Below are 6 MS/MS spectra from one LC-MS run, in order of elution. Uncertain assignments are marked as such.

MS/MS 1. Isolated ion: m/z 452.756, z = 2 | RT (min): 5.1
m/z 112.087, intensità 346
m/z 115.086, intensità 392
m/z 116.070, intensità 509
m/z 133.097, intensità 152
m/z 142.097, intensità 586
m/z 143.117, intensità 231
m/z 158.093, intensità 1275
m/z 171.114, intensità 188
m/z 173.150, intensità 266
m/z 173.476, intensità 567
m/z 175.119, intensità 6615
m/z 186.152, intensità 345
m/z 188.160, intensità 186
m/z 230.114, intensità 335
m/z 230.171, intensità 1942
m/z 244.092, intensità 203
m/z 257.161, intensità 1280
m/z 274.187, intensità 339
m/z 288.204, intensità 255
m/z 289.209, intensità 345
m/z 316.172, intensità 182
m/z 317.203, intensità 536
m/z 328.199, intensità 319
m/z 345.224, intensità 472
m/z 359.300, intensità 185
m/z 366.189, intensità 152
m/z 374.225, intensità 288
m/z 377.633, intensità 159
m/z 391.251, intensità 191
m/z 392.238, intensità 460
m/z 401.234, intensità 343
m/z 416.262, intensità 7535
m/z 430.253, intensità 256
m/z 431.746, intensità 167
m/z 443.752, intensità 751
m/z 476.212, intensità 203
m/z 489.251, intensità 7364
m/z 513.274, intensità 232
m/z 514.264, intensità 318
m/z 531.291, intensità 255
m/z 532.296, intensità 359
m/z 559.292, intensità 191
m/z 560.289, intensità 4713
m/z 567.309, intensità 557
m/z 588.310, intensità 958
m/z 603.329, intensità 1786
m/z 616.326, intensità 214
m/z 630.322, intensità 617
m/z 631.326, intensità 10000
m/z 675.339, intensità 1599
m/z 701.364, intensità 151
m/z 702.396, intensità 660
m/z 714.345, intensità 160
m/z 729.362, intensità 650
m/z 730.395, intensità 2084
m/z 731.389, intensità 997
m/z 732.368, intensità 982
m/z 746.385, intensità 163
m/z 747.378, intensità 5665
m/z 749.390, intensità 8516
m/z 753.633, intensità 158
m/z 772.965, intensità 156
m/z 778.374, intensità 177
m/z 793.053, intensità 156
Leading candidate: [TMT6plex]-SGDAAVR
Confidence: 0.75
Fragment annotation:
* 112.09 = imm(R-NH3)
* 143.12 = internal AV-CO
* 158.09 = y1-NH3
* 171.11 = internal AV
* 175.12 = y1
* 230.17 = tag ion
* 244.09 = internal GDA
* 257.16 = y2-NH3
* 274.19 = y2
* 289.21 = a1
* 317.20 = b1
* 328.20 = y3-NH3
* 345.22 = y3
* 374.23 = b2
* 416.26 = y4
* 443.75 = prec-H2O 2+
* 489.25 = b3
* 513.27 = y5-H2O
* 514.26 = y5-NH3
* 531.29 = y5
* 532.30 = a4
* 560.29 = b4
* 588.31 = y6
* 603.33 = a5
* 631.33 = b5
* 702.40 = a6
* 730.40 = b6

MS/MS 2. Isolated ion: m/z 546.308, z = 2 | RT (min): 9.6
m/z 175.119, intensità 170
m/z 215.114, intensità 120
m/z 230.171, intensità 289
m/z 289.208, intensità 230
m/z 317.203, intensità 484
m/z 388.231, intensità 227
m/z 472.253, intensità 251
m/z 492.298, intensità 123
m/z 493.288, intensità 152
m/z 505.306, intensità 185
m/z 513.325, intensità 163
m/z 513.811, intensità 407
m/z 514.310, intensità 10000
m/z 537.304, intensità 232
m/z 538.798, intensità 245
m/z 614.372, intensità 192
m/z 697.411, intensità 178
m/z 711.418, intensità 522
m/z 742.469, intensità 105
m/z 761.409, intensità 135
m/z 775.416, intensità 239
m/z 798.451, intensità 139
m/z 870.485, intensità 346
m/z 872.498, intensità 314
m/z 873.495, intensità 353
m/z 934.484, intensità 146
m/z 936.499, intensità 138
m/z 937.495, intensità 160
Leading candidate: [TMT6plex]-SPVTM[Oxidation]VGR
Confidence: 0.90
Fragment annotation:
* 175.12 = y1
* 215.11 = y2-NH3
* 230.17 = tag ion
* 289.21 = a1
* 317.20 = b1
* 513.33 = b3
* 514.31 = prec-CH4SO 2+
* 537.30 = prec-H2O 2+
* 614.37 = b4
* 697.41 = b5-CH4SO
* 711.42 = y7-CH4SO
* 761.41 = b5
* 775.42 = y7

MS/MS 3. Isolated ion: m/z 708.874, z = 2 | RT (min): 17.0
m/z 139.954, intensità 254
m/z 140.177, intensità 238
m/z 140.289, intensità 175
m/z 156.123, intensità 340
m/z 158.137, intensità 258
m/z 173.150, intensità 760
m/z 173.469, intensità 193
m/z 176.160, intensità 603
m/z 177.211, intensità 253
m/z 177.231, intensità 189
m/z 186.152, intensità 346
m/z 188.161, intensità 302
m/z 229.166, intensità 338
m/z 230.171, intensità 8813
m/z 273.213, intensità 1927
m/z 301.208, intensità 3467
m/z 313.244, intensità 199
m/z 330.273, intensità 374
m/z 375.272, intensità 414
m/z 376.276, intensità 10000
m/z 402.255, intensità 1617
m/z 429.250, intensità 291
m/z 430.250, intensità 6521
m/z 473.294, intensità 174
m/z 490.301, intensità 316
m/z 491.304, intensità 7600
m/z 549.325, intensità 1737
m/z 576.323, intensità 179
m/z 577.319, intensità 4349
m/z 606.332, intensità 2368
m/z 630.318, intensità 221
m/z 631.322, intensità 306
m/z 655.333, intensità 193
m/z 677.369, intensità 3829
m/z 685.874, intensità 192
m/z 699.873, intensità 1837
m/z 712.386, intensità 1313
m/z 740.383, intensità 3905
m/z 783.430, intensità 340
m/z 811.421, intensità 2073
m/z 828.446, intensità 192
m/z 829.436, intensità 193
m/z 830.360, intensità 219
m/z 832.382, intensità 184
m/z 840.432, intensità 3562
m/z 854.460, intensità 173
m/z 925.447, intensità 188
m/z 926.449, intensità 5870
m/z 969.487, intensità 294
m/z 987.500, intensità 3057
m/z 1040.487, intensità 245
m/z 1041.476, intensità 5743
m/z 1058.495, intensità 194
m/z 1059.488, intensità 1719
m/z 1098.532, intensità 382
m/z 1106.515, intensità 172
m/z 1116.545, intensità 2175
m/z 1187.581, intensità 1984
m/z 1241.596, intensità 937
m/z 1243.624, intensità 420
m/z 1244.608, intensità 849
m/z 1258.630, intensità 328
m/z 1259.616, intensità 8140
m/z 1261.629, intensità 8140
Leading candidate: [TMT6plex]-AEFYADDK[TMT6plex]
Confidence: 0.99
Fragment annotation:
* 230.17 = tag ion
* 273.21 = a1
* 301.21 = b1
* 376.28 = y1
* 402.26 = a2
* 430.25 = b2
* 473.29 = y2-H2O
* 491.30 = y2
* 549.33 = a3
* 577.32 = b3
* 606.33 = y3
* 677.37 = y4
* 699.87 = prec-H2O 2+
* 712.39 = a4
* 740.38 = b4
* 783.43 = a5
* 811.42 = b5
* 840.43 = y5
* 926.45 = b6
* 969.49 = y6-H2O
* 987.50 = y6
* 1041.48 = b7
* 1098.53 = y7-H2O
* 1116.55 = y7

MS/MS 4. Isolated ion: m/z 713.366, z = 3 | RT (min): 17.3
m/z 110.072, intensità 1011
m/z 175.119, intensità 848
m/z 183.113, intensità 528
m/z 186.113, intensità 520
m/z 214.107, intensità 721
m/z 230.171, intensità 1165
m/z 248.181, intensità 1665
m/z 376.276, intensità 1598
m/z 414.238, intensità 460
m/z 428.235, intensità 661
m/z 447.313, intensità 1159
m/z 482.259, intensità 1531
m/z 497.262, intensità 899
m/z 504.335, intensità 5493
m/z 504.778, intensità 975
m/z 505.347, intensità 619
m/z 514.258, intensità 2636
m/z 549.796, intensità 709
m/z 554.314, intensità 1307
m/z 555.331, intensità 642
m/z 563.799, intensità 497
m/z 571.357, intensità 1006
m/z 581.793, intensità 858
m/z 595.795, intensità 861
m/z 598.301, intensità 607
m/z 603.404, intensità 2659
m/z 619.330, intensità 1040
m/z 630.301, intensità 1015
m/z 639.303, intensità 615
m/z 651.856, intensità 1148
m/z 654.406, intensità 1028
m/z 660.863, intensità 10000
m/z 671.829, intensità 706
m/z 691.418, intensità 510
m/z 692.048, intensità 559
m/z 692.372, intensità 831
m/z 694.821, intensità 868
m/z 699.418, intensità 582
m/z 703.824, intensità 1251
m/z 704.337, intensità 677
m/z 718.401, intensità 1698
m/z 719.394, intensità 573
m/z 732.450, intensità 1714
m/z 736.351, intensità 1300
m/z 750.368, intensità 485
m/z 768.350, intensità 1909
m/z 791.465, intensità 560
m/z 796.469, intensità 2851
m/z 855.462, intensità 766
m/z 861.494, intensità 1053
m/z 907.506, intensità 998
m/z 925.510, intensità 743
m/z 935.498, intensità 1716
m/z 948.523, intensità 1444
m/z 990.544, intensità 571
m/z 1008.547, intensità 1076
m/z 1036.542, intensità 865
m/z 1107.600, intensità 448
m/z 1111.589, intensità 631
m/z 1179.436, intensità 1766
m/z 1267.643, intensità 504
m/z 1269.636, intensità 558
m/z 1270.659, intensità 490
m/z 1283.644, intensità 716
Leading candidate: [TMT6plex]-LM[Oxidation]EVHGDYSEEVGAK[TMT6plex]
Confidence: 0.99
Fragment annotation:
* 110.07 = imm(H)
* 230.17 = tag ion
* 376.28 = y1
* 428.24 = b5 2+
* 447.31 = y2
* 504.34 = y3
* 514.26 = b7 2+
* 555.33 = b3-CH4SO
* 595.80 = b8 2+
* 603.40 = y4
* 619.33 = b3
* 630.30 = b9-H2O 2+
* 639.30 = b9 2+
* 654.41 = b4-CH4SO
* 694.82 = b10-H2O 2+
* 703.82 = b10 2+
* 718.40 = b4
* 732.45 = y5
* 768.35 = b11 2+
* 791.47 = b5-CH4SO
* 855.46 = b5
* 861.49 = y6
* 948.52 = y7
* 1111.59 = y8
* 1283.64 = y10

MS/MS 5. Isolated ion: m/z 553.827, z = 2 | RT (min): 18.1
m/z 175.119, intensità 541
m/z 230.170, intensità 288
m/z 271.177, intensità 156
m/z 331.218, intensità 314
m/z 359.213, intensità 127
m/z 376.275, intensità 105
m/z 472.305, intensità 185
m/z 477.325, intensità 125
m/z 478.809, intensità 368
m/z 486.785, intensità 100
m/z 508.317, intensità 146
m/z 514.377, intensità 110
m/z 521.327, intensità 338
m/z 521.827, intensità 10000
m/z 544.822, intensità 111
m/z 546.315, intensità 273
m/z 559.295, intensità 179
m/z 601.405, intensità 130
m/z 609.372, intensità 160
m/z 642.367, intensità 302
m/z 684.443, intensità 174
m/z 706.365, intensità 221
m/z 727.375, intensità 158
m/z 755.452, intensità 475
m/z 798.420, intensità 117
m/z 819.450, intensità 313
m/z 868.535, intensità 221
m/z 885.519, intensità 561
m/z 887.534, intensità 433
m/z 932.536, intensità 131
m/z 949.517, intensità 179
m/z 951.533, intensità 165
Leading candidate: [TMT6plex]-EM[Oxidation]SLLLR
Confidence: 0.90
Fragment annotation:
* 175.12 = y1
* 230.17 = tag ion
* 271.18 = y2-NH3
* 331.22 = a1
* 359.21 = b1
* 514.38 = y4
* 521.83 = prec-CH4SO 2+
* 544.82 = prec-H2O 2+
* 601.41 = y5
* 642.37 = b4-CH4SO
* 684.44 = y6-CH4SO
* 706.37 = b4
* 755.45 = b5-CH4SO
* 819.45 = b5
* 868.54 = b6-CH4SO
* 932.54 = b6

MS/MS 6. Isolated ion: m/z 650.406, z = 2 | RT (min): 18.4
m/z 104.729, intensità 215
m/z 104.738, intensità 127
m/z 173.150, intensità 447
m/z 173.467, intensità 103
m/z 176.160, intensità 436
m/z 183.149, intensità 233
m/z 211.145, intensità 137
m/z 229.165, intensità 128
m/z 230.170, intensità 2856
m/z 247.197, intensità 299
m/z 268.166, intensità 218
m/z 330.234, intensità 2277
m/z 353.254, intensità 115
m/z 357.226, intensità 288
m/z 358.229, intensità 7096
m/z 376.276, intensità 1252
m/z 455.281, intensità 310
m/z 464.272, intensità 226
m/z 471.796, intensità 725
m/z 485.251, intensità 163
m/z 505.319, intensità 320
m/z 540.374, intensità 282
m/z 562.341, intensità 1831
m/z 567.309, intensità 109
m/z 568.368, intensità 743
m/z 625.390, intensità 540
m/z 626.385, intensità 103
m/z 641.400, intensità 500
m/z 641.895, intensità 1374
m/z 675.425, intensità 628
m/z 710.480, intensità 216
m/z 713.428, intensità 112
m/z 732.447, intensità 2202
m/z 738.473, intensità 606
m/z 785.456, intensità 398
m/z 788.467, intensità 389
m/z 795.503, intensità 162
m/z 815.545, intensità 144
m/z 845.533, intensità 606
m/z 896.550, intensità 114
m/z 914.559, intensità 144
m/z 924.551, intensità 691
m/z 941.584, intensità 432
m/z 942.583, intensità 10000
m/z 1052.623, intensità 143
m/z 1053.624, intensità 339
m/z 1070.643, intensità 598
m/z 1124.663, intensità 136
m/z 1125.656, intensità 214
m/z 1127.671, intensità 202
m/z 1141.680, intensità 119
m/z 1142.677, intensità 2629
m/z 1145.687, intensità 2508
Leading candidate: [TMT6plex]-QPLGLGEK[TMT6plex]
Confidence: 0.99
Fragment annotation:
* 183.15 = internal PL-CO
* 211.15 = internal PL
* 230.17 = tag ion
* 268.17 = internal PLG
* 330.23 = a1
* 358.23 = b1
* 376.28 = y1
* 455.28 = b2
* 471.80 = y7 2+
* 505.32 = y2
* 540.37 = a3
* 562.34 = y3
* 568.37 = b3
* 625.39 = b4
* 641.40 = prec-H2O 2+
* 641.90 = prec-NH3 2+
* 675.43 = y4
* 710.48 = a5
* 732.45 = y5
* 738.47 = b5
* 795.50 = b6
* 845.53 = y6
* 942.58 = y7

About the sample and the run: Sample organism: Chlamydomonas reinhardtii. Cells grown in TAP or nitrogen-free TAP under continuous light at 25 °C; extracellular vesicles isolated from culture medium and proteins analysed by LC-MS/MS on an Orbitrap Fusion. Experimental condition: material: extracellular vesicles from culture medium. Enzymatic digestion was performed using trypsin. Fragmentation by HCD; spectra measured on Orbitrap Fusion.